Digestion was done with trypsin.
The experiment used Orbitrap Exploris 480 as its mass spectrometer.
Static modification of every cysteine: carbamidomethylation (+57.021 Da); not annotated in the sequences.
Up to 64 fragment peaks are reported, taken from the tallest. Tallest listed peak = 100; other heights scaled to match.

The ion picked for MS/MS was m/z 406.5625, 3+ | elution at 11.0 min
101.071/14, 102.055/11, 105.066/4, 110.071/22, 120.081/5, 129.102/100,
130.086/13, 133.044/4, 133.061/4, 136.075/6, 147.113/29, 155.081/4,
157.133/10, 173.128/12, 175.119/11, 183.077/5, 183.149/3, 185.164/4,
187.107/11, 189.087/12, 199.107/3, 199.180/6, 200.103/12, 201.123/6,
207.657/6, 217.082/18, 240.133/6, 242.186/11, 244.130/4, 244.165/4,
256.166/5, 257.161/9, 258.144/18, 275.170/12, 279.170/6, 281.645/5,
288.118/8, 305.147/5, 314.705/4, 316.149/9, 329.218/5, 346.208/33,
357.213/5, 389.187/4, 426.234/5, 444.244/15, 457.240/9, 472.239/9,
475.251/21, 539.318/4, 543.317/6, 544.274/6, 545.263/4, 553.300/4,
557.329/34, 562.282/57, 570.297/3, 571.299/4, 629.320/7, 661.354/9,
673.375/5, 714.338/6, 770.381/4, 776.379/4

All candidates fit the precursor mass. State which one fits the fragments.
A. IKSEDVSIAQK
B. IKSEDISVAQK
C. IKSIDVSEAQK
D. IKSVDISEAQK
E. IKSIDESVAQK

C: IKSIDVSEAQK.

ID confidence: secure, 99%
Ions assigned:
101.07  Q immonium
102.06  E immonium
129.10  y1-H2O+
130.09  y1-NH3+
147.11  y1+
242.19  b2+
257.16  y2-H2O+
258.14  y2-NH3+
275.17  y2+
279.17  b5++
281.65  y5++
288.12  internal SEA
316.15  internal SID
329.22  b3+
346.21  y3+
444.24  internal KSID
457.24  y4-H2O+
475.25  y4+
539.32  b5-H2O+
544.27  y5-H2O+
557.33  b5+
562.28  y5+
661.35  y6+
776.38  y7+